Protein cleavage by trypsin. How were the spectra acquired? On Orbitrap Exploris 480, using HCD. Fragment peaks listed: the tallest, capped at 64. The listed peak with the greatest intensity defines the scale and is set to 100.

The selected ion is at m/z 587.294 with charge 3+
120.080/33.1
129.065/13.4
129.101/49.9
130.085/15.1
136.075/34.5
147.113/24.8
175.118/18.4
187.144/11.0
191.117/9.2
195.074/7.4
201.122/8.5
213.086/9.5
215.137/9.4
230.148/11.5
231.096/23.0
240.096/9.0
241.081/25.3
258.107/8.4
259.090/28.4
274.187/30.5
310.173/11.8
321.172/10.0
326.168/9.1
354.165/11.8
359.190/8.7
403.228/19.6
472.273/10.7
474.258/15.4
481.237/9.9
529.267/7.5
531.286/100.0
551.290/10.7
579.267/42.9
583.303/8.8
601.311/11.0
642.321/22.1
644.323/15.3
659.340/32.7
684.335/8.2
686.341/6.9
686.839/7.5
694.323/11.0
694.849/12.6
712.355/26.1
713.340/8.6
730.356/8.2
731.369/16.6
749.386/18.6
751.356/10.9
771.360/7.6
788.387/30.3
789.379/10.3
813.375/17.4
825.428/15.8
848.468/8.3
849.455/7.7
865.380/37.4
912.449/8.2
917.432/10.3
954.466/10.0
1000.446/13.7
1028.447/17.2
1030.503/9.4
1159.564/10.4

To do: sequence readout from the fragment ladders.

The precursor has m/z 587.294 and charge 3+, which gives a neutral mass of 1758.860 Da.

y series, C-terminal residue first, counted from water plus a proton (19.018):
y1 175.118: +156.100 = R
y2 274.187: +99.069 = V
y3 403.228: +129.041 = E
y4 474.258: +71.030 = A
y5 531.286: +57.028 = G
y6 659.340: +128.054 = Q
y7 788.387: +129.047 = E
y8 917.432: +129.045 = E
y9 1030.503: +113.071 = L/I
y10 1159.564: +129.061 = E
Step from the last y ion to MH+: 600.30 = a gap, left open

Here is the b series, read from the N-terminus and starting from a proton (1.007):
b2 259.090: +258.083 = a mass that would fit E + E
b ion 601.311: +342.221 = a gap, left open
b ion 730.356: +129.045 = E

Combined: {258.083}{342.221}ELEEQGAEVR. These steps give only the mass of each gap. Leu and Ile weigh the same, so both are written L.

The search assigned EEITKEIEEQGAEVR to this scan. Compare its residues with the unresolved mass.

- EE: calculated 258.085, observed 258.083
- ITK: calculated 342.227, observed 342.221
Whole peptide: calculated 1758.864 Da, measured 1758.860.

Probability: 0.99
Peak assignments: 531.286 -> y(5), 659.340 -> y(6), 274.187 -> y(2), 788.387 -> y(7), 259.090 -> b(2), 712.355 -> b(6)-H2O, 241.081 -> b(2)-H2O, 231.096 -> a(2), 642.321 -> y(6)-NH3, 403.228 -> y(3), 175.118 -> y(1), 825.428 -> b(7)-H2O, 474.258 -> y(4), 644.323 -> y(11)^2, 129.065 -> internal GA, 694.849 -> y(12)^2, 354.165 -> b(3)-H2O, 230.148 -> internal TK, 187.144 -> internal IT-CO, 601.311 -> b(5), 472.273 -> internal EITK, 1159.564 -> y(10), 917.432 -> y(8), 954.466 -> b(8)-H2O, 321.172 -> y(6)-H2O^2, 1030.503 -> y(9), 215.137 -> internal IT, 240.096 -> internal EQ-H2O, 583.303 -> b(5)-H2O, 359.190 -> internal TKE, 713.340 -> b(6)-NH3, 258.107 -> internal EQ, 730.356 -> b(6), 771.360 -> y(7)-NH3, 686.839 -> y(12)-NH3^2 iso1, 686.341 -> y(12)-NH3^2